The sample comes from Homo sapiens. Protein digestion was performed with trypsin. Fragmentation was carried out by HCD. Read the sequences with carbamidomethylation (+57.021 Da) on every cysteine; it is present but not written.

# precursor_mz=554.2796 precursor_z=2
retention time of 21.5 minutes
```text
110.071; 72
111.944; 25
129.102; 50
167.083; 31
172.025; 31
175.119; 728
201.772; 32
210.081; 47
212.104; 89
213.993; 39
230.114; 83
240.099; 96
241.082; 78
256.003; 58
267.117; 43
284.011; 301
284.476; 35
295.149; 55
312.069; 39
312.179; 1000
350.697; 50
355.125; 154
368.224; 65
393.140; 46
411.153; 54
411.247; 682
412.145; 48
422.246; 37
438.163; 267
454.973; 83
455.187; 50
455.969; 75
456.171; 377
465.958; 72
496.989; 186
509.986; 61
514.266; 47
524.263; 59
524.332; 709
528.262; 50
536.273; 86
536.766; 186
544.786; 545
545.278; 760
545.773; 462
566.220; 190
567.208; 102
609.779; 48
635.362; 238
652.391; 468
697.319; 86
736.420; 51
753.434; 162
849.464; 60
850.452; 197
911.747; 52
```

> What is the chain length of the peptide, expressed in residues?
The peptide has 9 residues.

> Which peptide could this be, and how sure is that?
{"(-17.03)-QENTQLVHR": "99%"}

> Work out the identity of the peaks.
312.179: y2
545.278: precursor-H2O^2+
175.119: y1
524.332: y4
411.247: y3
652.391: y5
545.773: precursor-NH3^2+
456.171: b4
438.163: b4-H2O
635.362: y5-NH3
850.452: y7-NH3
566.220: b5-H2O
753.434: y6
355.125: b3
567.208: b5-NH3
212.104: int. TQ-H2O
697.319: b6
230.114: int. TQ
241.082: b2
110.071: immonium H
849.464: y7-H2O
295.149: y2-NH3

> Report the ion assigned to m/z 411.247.
The ion y3 gives the peak at m/z 411.247; it corresponds to the last 3 residues (VHR), charge 1+.